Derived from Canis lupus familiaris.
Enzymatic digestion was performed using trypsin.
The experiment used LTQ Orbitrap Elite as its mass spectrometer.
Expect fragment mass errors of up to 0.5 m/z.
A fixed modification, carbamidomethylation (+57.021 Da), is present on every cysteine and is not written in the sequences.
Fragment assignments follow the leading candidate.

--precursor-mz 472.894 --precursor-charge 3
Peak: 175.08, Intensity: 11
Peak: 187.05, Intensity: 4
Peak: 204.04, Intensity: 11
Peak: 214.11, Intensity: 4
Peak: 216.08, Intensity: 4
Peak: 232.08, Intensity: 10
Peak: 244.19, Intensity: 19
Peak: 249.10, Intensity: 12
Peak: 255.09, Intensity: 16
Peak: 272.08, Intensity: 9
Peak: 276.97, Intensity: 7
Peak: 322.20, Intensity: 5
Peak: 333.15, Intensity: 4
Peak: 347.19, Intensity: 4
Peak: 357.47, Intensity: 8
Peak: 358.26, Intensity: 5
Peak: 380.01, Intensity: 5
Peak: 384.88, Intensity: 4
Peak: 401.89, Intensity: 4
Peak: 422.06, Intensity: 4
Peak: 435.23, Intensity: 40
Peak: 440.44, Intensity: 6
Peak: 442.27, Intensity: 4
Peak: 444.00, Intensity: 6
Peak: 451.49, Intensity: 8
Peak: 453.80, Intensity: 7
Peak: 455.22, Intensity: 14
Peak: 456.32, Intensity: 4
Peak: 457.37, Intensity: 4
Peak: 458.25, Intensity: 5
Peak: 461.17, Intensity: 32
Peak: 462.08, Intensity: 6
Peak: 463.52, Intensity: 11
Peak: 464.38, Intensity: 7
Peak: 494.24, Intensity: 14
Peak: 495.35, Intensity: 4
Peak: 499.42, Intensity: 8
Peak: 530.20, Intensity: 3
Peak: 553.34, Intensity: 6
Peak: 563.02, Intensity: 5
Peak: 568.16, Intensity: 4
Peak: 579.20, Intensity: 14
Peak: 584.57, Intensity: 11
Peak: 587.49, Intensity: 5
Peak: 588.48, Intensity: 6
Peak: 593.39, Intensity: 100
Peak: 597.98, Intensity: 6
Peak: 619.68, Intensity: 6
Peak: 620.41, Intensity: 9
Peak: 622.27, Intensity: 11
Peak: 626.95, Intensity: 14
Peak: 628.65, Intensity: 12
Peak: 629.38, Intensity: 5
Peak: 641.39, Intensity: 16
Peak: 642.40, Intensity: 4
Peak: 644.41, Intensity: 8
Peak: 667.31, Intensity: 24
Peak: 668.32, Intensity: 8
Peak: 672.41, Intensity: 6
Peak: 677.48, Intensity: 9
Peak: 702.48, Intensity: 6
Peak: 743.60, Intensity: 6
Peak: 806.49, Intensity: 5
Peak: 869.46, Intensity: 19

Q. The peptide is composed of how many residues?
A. 12 residues long.

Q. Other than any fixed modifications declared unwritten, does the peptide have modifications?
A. No reportable modification.

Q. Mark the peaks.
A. 204.04 is a2, 214.11 is b2-H2O, 232.08 is b2, 333.15 is b3, 347.19 is y3, 435.23 is y7++, 494.24 is y4, 495.35 is y4 iso1, 499.42 is y8++, 593.39 is y10++, 626.95 is b11-H2O++, 628.65 is y11++, 641.39 is y5, 642.40 is y5 iso1, 869.46 is y7

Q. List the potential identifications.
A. CATSKPMFFAEK
Conf.: secure, 99%